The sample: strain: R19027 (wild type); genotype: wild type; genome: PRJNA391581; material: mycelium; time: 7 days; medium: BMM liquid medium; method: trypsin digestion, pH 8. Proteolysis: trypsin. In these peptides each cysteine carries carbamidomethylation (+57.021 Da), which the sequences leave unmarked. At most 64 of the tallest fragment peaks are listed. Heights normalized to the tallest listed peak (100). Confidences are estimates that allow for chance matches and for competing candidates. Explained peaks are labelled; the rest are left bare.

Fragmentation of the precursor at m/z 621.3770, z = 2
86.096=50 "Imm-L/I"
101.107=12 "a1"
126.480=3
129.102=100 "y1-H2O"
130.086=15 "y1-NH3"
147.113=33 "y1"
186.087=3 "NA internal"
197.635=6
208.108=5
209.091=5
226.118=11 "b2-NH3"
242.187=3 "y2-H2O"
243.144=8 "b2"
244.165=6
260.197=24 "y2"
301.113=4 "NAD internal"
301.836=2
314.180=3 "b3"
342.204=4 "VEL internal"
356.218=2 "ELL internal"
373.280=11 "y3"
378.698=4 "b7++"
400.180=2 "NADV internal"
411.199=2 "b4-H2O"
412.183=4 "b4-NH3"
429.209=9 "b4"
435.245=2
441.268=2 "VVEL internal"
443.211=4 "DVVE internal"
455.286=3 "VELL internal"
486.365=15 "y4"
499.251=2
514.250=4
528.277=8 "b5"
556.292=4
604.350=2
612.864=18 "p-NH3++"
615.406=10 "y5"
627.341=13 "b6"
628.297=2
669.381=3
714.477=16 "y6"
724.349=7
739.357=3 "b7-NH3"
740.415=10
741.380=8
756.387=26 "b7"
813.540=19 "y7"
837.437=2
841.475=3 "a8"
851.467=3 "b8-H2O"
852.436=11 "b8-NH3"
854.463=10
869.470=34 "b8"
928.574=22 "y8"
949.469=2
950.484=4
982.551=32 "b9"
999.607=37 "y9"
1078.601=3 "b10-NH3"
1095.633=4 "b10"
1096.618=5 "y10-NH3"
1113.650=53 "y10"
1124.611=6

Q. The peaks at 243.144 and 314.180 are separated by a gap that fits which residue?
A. Gap: 71.036 | Match: alanine (A) | Residue mass: 71.037

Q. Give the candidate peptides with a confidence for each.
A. KNADVVELLLK
Certainty: near certain, 99%

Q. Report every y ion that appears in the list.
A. y1, y2, y3, y4, y5, y6, y7, y8, y9 and y10.